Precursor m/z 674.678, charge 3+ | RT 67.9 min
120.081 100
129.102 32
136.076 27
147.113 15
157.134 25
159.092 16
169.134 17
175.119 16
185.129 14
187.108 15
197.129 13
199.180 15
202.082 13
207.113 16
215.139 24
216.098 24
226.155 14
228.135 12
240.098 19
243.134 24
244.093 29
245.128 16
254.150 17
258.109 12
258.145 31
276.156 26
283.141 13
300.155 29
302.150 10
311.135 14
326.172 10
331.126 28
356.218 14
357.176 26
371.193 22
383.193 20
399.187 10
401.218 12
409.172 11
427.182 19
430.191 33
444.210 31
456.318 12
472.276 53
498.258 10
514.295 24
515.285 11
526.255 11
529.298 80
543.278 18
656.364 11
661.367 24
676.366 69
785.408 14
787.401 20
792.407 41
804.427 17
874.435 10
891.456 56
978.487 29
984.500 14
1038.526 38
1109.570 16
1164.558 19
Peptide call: VSNELLEQAFSQFGPVEK (99%)
PTMs: none; Formula: C91H140N22O30; Intensity explained: 72%; Protein's organism: Homo sapiens; Stretches of unproven order: V1-S2, N3-E4, P15-V16
Marked peaks:
y1	147.113
y2	276.156
y4	472.276
y5	529.298
y6	676.366
y7	804.427
y8	891.456
y9	1038.526
y10	1109.570
b2	187.108
b4	430.191
b5	543.278
b6	656.364
b7	785.408
b9	984.500
y1-H2O	129.102
y2-H2O	258.145
y7-NH3	787.401
y8-NH3	874.435
b3-H2O	283.141
b5-NH3	526.255
a5	515.285
int. PV-CO	169.134
int. PV	197.129
int. SN	202.082
int. EL-CO	215.139
int. SQ	216.098
int. EQ-H2O	240.098
int. EL	243.134
int. NE	244.093
int. GPV	254.150
int. EQ	258.109
int. FGP	302.150
int. PVE	326.172
int. SNE	331.126
int. ELL	356.218
int. NEL	357.176
int. LEQ	371.193
int. GPVE	383.193
int. FGPV	401.218
int. SNEL	444.210
imm(F)	120.081

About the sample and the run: Sample from Homo sapiens. Sample conditions: clinical group: histologically normal; time: adult; material: monocytes; extract: basic reversed-phase peptide fractionation; method: basic reversed-phase fractionation, LTQ Orbitrap Elite; fraction: 04. The technique used to fragment the peptides was HCD.